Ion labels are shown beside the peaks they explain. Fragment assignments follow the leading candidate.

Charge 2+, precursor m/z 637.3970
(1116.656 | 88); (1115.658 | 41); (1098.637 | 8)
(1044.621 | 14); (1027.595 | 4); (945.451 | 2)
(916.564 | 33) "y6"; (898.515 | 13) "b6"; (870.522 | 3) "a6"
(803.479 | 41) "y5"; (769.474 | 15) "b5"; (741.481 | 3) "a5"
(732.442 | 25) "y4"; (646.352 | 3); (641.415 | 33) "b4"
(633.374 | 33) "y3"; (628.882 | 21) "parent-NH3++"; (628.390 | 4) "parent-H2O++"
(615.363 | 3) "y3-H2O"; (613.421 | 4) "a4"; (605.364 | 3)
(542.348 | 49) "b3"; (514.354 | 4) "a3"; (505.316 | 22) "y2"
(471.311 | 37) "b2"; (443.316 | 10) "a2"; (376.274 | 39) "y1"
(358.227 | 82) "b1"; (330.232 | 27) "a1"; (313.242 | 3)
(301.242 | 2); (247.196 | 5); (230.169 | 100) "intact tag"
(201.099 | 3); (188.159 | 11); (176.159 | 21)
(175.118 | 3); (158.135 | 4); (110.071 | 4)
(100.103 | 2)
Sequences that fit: {"[TMT6plex]-QIAVQEK[TMT6plex]": "confident"}
Modifications: a TMT 6/10/11-plex tag on the N-terminus and a TMT 6/10/11-plex tag on K7
Elemental formula: C51[13C]8H102N12[15N]2O16
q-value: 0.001
Source protein: Coiled-coil domain-containing protein 93 (NEMVEDRAFT_v1g90329, A7RQW5)
Position in protein: 310-316
Species: Nematostella vectensis
Neutral mass: 1272.779 Da
Residues the ladder does not order: none

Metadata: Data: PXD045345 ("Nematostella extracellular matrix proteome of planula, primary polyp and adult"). Source species: Nematostella vectensis. Sample conditions: material: decellularized mesoglea (extracellular matrix). The protease here was trypsin. Data acquired on Q Exactive.